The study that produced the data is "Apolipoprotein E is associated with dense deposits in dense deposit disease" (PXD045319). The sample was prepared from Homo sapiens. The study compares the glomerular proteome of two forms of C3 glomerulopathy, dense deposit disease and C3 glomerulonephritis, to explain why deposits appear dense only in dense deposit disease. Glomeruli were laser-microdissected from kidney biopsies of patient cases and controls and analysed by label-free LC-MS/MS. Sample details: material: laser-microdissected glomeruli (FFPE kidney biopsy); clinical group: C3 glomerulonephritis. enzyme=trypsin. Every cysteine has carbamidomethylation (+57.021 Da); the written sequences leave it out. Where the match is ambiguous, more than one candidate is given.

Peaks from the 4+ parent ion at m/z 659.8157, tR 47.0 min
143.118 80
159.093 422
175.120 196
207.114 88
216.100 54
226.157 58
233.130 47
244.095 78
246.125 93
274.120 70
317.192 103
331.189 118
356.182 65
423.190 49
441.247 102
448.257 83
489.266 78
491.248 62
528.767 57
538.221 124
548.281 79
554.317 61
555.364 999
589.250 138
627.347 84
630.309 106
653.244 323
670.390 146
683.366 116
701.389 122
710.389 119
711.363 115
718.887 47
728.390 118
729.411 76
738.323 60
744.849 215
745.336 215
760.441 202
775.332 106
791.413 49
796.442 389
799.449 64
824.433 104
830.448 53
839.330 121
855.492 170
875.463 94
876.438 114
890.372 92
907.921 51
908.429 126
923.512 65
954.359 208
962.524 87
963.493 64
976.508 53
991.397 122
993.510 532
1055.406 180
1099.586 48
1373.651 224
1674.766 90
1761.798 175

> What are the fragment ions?
159.093 imm. W, 175.120 y1, 226.157 b2, 356.182 b7-NH3++, 441.247 b4, 555.364 y5, 630.309 y11++, 670.390 y6, 710.389 b7-H2O, 711.363 b7-NH3, 728.390 b7, 744.849 y13++, 875.463 b8, 1099.586 y10, 1373.651 y12, 1674.766 y14, 1761.798 y15

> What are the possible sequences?
KPSQLSSFSWDNCDEGKDPAVIR, probability 0.99